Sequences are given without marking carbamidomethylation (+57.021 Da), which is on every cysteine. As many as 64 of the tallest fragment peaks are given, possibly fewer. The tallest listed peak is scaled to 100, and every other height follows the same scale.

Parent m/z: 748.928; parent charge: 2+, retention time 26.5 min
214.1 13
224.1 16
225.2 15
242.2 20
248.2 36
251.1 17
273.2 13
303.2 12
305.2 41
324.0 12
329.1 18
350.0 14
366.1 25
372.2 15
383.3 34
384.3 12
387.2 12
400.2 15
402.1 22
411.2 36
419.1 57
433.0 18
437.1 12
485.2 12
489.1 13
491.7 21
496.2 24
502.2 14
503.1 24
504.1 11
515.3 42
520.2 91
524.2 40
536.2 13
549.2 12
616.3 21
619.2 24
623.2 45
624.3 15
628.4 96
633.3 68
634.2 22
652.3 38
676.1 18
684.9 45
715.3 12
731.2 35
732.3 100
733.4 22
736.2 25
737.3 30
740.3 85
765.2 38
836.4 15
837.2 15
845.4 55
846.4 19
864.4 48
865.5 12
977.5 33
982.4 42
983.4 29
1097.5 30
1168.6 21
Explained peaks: a2 214.1, b2-H2O 224.1, b2 242.2, y2 248.2, y3 305.2, b3 329.1, a4 372.2, b7++ 383.3, b4 400.2, y4-NH3 402.1, y4 419.1, y9++ 491.7, y5-H2O 502.2, b5 515.3, y5 520.2, y10++ 549.2, y6-NH3 616.3, y12++ 628.4, y6 633.3, b6 652.3, y13++ 684.9, y7 732.3, y7 13C 733.4, p-H2O++ 740.3, b7 765.2, a8 836.4, y8 845.4, b8 864.4, b8 13C 865.5, b9 977.5, y9 982.4, y9 13C 983.4, y10 1097.5, y11 1168.6
Top hit: KLSADHLVITNGTK 99%
Modified residues: none
Formula: C65H113N19O21
Explained intensity: 68%
Bonds covered: 12 of 13
Source protein: Phenylalanine--tRNA ligase beta subunit (pheT, P17922)
Organism: Bacillus subtilis
Order not shown by the fragments: T13-K14

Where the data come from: Biological source: Bacillus subtilis subsp. subtilis NCIB 3610 = ATCC 6051 = DSM 10. The sample: strain: NCIB 3610; material: pellicle biofilm cells; time: 32 h. Digested with trypsin. Fragmentation used: HCD. MS2 resolution: low (0.5 m/z tolerance).